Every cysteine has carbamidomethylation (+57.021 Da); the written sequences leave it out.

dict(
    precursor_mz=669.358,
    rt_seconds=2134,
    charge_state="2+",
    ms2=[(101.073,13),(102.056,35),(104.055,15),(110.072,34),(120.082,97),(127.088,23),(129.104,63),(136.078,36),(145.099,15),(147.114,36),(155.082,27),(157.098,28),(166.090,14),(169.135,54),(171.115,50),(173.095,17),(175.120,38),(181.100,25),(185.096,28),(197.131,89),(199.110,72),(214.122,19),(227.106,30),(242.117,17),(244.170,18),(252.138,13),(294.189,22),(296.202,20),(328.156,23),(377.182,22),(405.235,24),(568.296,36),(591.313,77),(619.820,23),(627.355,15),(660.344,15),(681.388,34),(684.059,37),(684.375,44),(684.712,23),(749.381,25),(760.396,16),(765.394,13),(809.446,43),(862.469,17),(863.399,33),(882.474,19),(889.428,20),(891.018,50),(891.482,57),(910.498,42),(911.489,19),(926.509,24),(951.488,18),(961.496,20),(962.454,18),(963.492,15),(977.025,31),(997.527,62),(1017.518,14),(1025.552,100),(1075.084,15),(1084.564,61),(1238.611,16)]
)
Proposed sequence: VGPSSTQLYMVR
Confidence: very strong
Monoisotopic mass: 1336.6809 Da
Matched intensity: 31%
Bonds covered: 10 of 11
Source protein: Cytoplasmic FMR1-interacting protein 1 (CYFIP1, Q7L576)
Position in protein: 552-563
Peaks accounted for: 101.073 -> imm(Q), 104.055 -> imm(M), 129.104 -> a2, 136.078 -> imm(Y), 157.098 -> b2, 175.120 -> y1, 242.117 -> internal GPS, 405.235 -> y3, 568.296 -> y4, 591.313 -> y10 2+, 619.820 -> y11 2+, 660.344 -> precursor-H2O 2+, 681.388 -> y5, 809.446 -> y6, 910.498 -> y7, 997.527 -> y8, 1084.564 -> y9, 1238.611 -> y11

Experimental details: Material from Homo sapiens was analysed. Sample details: strain: HK-2; material: cells. Digestion: trypsin. Instrument: Q Exactive, HCD.